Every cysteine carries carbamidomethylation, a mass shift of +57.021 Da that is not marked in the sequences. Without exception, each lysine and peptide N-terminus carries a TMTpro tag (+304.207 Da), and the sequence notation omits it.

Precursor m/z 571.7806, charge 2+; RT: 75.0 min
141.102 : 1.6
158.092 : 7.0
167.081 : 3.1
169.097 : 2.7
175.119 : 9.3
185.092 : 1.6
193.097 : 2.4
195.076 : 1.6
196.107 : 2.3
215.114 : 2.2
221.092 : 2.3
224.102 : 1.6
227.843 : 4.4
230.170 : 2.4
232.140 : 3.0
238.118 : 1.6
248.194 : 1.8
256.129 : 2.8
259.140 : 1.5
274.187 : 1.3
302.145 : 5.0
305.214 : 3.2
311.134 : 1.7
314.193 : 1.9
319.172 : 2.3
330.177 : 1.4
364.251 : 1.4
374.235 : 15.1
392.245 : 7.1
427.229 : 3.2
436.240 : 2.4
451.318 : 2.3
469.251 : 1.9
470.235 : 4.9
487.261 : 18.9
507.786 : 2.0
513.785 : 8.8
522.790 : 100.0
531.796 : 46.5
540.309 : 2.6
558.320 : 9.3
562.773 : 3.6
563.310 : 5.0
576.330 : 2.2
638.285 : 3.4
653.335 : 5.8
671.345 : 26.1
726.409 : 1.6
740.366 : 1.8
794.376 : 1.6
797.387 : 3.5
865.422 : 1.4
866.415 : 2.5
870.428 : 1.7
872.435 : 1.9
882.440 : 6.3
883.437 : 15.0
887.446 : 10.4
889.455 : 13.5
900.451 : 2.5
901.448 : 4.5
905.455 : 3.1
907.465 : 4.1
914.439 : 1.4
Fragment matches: 175.119 = y1 +R, 232.140 = y2 +G, 319.172 = y3 +S, 487.261 = y5 +PA, 671.345 = y7 +PS, 158.092 = y1-NH3, 215.114 = y2-NH3, 302.145 = y3-NH3, 469.251 = y5-H2O, 470.235 = y5-NH3, 653.335 = y7-H2O, 558.320 = b3-H3PO4, 638.285 = b3-H2O, 726.409 = b5-H3PO4, 522.790 = parent-H3PO4++, 562.773 = parent-H2O++, 141.102 = internal PA-CO, 167.081 = internal PS-H2O, 169.097 = internal PA, 185.092 = internal PS, 238.118 = internal SPA-H2O, 256.129 = internal SPA, 305.214 = cleaved tag
Best candidate: S[+79.9663]PSPASGR, 80% or SPS[+79.9663]PASGR, 15%
Positional isomers that this scan does not fully resolve.
Neutral mass: 1141.547 Da

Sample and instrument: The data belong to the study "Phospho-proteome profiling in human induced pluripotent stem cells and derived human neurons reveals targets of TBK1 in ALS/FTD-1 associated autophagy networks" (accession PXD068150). organism=Homo sapiens. Recorded for this sample: method: TMTpro 18-plex, Orbitrap HCD MS2. The peptides come from proteins digested with trypsin. Fragmented using HCD.